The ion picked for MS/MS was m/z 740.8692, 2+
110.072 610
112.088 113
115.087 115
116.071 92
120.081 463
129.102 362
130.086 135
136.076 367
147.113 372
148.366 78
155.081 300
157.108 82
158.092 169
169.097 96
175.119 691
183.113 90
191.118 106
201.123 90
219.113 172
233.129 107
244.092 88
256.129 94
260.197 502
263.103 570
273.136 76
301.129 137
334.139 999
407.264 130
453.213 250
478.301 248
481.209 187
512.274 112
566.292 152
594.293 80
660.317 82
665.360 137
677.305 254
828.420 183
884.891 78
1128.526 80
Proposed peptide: PGTPYHYVIYDR (99%)
PTMs: none | Chemical formula: C70H97N17O19 | Bonds covered: 7 of 11 | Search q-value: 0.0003 | Observed mass: 1479.724 Da | Peptide ends: one end was not made by the enzyme
Fragment ions: 110.072 is immonium H, 112.088 is immonium R-NH3, 136.076 is immonium Y, 155.081 is b2+, 157.108 is y1-H2O+, 158.092 is y1-NH3+, 175.119 is y1+, 256.129 is b3+, 453.213 is y3+, 566.292 is y4+, 660.317 is int(PYHYV), 665.360 is y5+, 828.420 is y6+

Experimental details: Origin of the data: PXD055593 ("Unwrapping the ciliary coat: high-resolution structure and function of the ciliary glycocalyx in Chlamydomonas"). The biological material was derived from Chlamydomonas reinhardtii. Sample conditions: strain: M32; genotype: wild type; material: isolated cilia. Cleaved with trypsin. Fragmentation was carried out by HCD, with Q Exactive HF as the instrument.